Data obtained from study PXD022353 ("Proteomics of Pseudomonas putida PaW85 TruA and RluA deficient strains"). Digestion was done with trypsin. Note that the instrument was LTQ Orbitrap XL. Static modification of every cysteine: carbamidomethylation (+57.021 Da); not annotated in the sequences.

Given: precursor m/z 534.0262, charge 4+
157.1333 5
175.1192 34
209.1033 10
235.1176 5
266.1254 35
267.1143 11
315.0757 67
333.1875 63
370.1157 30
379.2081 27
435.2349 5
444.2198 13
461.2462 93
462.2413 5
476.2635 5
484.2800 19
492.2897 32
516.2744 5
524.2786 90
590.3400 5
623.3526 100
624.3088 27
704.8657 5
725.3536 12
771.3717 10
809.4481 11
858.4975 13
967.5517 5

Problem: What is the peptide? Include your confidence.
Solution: HQLIPLHQPQTDTYQSAR [99%]

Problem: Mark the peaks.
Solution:
175.1192,y1
333.1875,y3
461.2462,y4
624.3088,y5
725.3536,y6
266.1254,b2
379.2081,b3
492.2897,b4
967.5517,b8
484.2800,b8²⁺
704.8657,b12²⁺
444.2198,y4-NH3
476.2635,int PLHQ

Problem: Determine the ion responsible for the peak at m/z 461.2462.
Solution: The peak at m/z 461.2462 is assigned to y4, which represents the last 4 residues (QSAR), charge 1+.

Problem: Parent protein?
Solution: UPF0313 protein PP_4872 (PP_4872, Q88DF3), residues 672 to 689.

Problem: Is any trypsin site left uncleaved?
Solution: Count: 0.